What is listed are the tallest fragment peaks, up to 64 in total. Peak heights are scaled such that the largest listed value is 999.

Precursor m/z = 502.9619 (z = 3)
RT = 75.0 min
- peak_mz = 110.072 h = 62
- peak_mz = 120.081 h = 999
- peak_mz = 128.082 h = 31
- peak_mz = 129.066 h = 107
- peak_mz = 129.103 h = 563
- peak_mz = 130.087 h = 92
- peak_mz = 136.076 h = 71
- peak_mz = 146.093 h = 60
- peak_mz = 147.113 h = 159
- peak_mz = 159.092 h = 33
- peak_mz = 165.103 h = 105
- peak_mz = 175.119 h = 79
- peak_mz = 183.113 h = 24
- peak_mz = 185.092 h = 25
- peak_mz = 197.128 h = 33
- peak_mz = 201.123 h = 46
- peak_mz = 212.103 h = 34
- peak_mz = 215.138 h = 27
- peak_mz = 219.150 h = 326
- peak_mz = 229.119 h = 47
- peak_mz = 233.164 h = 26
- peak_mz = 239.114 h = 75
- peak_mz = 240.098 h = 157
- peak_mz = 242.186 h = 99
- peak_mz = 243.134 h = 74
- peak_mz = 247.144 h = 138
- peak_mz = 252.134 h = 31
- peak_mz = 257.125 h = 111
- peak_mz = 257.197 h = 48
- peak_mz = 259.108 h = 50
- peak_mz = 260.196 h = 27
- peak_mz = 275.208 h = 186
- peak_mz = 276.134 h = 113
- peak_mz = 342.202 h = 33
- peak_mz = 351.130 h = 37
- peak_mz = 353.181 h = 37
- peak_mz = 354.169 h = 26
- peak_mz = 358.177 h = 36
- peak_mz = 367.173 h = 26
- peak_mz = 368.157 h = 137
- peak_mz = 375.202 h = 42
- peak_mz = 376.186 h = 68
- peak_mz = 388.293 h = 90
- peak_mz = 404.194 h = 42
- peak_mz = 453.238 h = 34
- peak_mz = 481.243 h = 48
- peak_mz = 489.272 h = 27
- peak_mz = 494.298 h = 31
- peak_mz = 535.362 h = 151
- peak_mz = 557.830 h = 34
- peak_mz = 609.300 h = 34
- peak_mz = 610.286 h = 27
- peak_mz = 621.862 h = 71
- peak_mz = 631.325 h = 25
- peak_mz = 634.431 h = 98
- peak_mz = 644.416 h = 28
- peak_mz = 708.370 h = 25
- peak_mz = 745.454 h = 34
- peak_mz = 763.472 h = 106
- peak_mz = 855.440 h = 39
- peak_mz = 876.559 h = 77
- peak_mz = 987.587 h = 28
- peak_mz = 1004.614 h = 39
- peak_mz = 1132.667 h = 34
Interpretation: VFQQQLEVFLKK
P(correct): 99%
Lower-ranked matches: none close
PTMs: none; Formula: C72H115N17O18; Precursor mass error: +2.2 ppm; Explained intensity: 74%; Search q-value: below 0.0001; Protein match: Betaine--homocysteine S-methyltransferase 1 (BHMT, A0ABI7YFE4); Observed mass: 1505.864 Da
Annotation: {"imm F": 120.081, "y1-H2O": 129.103, "y1-NH3": 130.087, "y1": 147.113, "int(EV-CO)": 201.123, "int(LE-CO)": 215.138, "a2": 219.150, "int(EV)": 229.119, "int(LK)": 242.186, "int(LE)": 243.134, "b2": 247.144, "int(QQ)": 257.125, "y2-H2O": 257.197, "y2": 275.208, "int(FQ)": 276.134, "int(LEV)": 342.202, "b3-NH3": 358.177, "b3": 375.202, "int(EVF)": 376.186, "y3": 388.293, "int(FQQ)": 404.194, "int(LEVF)": 489.272, "y8-NH3 2+": 494.298, "y4": 535.362, "y9-H2O 2+": 557.830, "y10-H2O 2+": 621.862, "b5": 631.325, "y5": 634.431, "y6-H2O": 745.454, "y6": 763.472, "b7-H2O": 855.440, "y7": 876.559, "y8-NH3": 987.587, "y8": 1004.614, "y9": 1132.667}

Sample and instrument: The sample was prepared from Felis catus. Sample conditions: material: brain tissue; health: healthy. The peptides come from proteins digested with trypsin. Spectra were recorded on Q Exactive HF using HCD fragmentation.